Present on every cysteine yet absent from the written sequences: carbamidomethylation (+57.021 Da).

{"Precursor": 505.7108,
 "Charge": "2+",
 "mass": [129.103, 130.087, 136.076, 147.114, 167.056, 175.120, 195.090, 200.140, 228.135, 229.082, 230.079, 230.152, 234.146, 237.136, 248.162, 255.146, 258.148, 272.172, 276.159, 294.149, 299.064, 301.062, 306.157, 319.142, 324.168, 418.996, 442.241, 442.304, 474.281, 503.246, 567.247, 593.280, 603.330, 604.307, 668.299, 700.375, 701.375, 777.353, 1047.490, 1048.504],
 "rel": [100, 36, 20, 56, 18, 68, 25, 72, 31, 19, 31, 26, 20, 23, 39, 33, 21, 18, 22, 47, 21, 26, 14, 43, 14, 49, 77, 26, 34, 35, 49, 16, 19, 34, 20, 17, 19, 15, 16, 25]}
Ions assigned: 129.103 y1-H2O | 147.114 y1 | 567.247 y5 | 294.149 y2 | 130.087 y1-NH3 | 503.246 y5-CH4SO | 230.152 y2-CH4SO | 668.299 y6 | 229.082 b2
Ranked matches:
* [Acetyl]-ADNTGSEM[Oxidation]K (confident)
Modifications: acetylation on the N-terminus and oxidation on M8 | Formula: C38H63N11O19S | Monoisotopic mass: 1009.4022 Da | Bond coverage: 5 of 8 | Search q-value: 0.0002 | Order not shown by the fragments: A1-D2, G5-E7

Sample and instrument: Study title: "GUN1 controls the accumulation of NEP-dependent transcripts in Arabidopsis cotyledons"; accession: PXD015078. organism=Arabidopsis thaliana. The sample: strain: Col-0; genotype: wild type; material: seedlings (cotyledons); treatment: lincomycin; time: 6 days after sowing; extract: soluble protein fraction. The enzyme used for digestion was trypsin. The mass spectrometer was Q Exactive.